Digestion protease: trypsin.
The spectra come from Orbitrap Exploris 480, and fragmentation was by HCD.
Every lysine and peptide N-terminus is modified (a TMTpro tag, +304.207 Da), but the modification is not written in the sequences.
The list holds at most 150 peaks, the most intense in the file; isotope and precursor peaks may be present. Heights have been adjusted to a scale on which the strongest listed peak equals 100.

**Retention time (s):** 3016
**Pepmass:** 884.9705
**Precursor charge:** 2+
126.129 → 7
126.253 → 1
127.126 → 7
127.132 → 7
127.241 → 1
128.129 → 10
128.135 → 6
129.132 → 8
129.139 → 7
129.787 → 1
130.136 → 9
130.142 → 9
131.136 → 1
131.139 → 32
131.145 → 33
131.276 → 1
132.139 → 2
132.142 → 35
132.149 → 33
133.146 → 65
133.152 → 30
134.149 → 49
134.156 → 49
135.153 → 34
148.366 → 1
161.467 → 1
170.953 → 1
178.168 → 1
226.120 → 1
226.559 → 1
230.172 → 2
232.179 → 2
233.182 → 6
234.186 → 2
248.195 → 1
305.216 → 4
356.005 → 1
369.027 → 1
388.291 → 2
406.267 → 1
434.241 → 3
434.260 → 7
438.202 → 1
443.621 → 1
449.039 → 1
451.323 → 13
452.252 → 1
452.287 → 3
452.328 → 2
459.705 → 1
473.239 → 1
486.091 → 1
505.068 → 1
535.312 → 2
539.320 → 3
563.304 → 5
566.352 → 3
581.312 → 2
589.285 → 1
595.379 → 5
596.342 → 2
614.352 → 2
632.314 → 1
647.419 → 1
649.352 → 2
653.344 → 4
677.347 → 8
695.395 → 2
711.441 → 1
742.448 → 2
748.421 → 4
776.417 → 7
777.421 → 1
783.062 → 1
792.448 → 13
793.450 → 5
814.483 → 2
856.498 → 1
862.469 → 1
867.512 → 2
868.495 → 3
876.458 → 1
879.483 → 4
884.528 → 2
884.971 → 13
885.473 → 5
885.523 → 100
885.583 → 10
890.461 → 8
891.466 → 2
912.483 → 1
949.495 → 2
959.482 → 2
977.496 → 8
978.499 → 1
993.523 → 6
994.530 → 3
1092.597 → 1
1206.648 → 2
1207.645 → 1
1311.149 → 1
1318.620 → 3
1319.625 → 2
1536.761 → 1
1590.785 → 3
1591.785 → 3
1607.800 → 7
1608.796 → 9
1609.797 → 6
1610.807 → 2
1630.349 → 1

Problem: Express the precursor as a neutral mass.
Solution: That works out to 1767.926 Da: (m/z − 1.00728) × 2.

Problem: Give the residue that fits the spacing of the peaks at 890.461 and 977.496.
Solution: The residue mass of serine (S) is 87.032, which matches the gap of 87.035.

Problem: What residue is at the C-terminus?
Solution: K, lysine.

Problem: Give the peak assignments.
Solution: 451.323 [y(1) +K], 566.352 [y(2) +D], 695.395 [y(3) +E], 792.448 [y(4) +P], 879.483 [y(5) +S], 993.523 [y(6) +N], 1092.597 [y(7) +V], 1206.648 [y(8) +N], 434.260 [b(1) +E], 563.304 [b(2) +E], 677.347 [b(3) +N], 776.417 [b(4) +V], 890.461 [b(5) +N], 977.496 [b(6) +S], 1318.620 [b(9) +PED], 959.482 [b(6)-H2O], 406.267 [a(1)], 535.312 [a(2)], 649.352 [a(3)], 748.421 [a(4)], 862.469 [a(5)], 949.495 [a(6)], 876.458 [precursor-NH3 2+], 884.971 [precursor 2+], 305.216 [whole tag], 126.129 [reporter ion], 127.126 [reporter ion], 127.132 [reporter ion], 128.129 [reporter ion], 128.135 [reporter ion], 129.132 [reporter ion], 129.139 [reporter ion], 130.136 [reporter ion], 130.142 [reporter ion], 131.136 [reporter ion], 131.139 [reporter ion], 131.145 [reporter ion], 132.139 [reporter ion], 132.142 [reporter ion], 132.149 [reporter ion], 133.146 [reporter ion], 133.152 [reporter ion], 134.149 [reporter ion], 134.156 [reporter ion], 135.153 [reporter ion], 452.328 [y(1) isotope], 777.421 [b(4) isotope], 793.450 [y(4) isotope], 885.473 [precursor 2+ isotope], 891.466 [b(5) isotope], 978.499 [b(6) isotope], 994.530 [y(6) isotope], 1207.645 [y(8) isotope], 1319.625 [b(9) isotope]

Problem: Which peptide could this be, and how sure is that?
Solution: EENVNSPEDK (0.99)

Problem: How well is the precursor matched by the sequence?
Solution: The computed m/z is 884.9641; the error is therefore +7.3 ppm.

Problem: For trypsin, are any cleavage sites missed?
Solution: It has none.

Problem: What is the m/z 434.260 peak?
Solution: m/z 434.260 is assigned as b(1), that is, the first residue (E), charge 1+.